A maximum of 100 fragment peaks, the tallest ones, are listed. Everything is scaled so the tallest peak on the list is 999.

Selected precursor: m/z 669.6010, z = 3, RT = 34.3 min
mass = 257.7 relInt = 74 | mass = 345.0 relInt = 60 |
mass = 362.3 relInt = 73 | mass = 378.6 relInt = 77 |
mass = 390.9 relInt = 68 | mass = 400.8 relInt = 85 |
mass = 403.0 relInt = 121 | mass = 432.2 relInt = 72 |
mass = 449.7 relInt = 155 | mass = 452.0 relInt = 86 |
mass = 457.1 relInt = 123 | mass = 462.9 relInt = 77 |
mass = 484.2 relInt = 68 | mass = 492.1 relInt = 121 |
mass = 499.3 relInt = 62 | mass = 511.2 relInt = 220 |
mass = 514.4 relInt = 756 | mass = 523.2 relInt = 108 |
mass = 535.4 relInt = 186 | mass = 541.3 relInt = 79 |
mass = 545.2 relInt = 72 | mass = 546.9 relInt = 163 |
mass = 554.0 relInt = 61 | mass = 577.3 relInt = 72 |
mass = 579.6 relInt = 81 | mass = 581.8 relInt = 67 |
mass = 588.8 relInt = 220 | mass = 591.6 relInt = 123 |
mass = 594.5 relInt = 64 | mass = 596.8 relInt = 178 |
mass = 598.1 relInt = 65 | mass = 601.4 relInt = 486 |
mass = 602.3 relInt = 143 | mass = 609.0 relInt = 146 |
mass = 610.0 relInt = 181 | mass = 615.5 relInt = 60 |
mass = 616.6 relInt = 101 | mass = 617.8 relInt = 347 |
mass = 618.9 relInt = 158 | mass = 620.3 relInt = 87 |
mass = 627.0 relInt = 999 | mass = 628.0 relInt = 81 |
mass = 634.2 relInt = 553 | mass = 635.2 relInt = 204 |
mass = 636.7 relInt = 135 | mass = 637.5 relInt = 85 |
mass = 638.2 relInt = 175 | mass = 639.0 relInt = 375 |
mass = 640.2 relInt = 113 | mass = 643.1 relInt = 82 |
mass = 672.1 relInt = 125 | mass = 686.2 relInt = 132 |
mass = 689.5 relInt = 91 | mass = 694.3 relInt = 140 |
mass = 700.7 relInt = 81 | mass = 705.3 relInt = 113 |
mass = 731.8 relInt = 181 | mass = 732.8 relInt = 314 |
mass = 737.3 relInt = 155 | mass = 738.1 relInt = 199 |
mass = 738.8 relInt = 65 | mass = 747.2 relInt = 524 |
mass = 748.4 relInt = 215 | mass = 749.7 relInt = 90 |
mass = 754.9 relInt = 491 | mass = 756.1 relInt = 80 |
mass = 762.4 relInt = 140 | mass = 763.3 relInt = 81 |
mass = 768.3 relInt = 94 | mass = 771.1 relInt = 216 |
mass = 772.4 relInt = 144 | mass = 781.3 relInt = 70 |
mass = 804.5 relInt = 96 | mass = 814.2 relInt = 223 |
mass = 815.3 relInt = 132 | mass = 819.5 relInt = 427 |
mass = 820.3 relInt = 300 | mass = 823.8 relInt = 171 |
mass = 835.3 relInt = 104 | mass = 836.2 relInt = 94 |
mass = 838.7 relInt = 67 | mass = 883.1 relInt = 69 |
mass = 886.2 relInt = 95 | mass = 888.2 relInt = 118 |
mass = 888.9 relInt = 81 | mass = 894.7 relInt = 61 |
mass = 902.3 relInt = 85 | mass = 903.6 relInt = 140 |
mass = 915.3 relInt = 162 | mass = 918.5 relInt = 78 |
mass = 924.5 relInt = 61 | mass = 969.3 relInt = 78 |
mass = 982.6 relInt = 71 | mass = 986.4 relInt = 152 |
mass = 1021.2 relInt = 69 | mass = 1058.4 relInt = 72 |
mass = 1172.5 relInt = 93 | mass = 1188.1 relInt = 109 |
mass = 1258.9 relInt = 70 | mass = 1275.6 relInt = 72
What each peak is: 627.0 y12 2+ | 514.4 y5 | 747.2 b13 2+ | 601.4 y6 | 511.2 y10 2+ | 638.2 b5-H2O | 546.9 y11 2+ | 915.3 b7 | 737.3 b6-H2O | 986.4 b8 | 602.3 y6 M+1 | 903.6 y16 2+ | 835.3 y8 | 1172.5 b10 | 969.3 b8-NH3 | 257.7 y5 2+ | 362.3 b3
Rank 1: SNC[Carbamidomethyl]YMVC[Carbamidomethyl]AGESM[Oxidation]SPGQGR (almost certain)
Mass error: +3.0 ppm
Explained intensity: 29%
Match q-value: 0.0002
Organism: Mus musculus

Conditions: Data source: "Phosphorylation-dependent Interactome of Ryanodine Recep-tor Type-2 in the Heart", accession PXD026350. The sample is from Mus musculus. The study maps proteins that bind the cardiac ryanodine receptor RyR2 in mouse ventricles and asks how phosphorylation at serine 2814 changes these interactions. Wild-type ventricular lysates were pulled down with anti-RyR2 antibody, IgG isotype control or beads only. Parallel anti-RyR2 pull-downs were done from wild-type, S2814A (non-phosphorylatable) and S2814D (phosphomimetic) knock-in mice. Ventricular lysates immunoprecipitated (anti-RyR2, IgG or beads only) on Protein G agarose, SDS-PAGE, lanes cut into 10 slices, in-gel digestion; nanoLC-MS/MS on LTQ Orbitrap Discovery; MaxQuant LFQ and Proteome Discoverer PSM counts. Recorded for this sample: material: heart ventricle lysate. The enzyme used for digestion was trypsin. Precursors were fragmented using CID; instrument: LTQ Orbitrap Discovery. Fragments were measured at unit resolution, so match them within 0.5 m/z.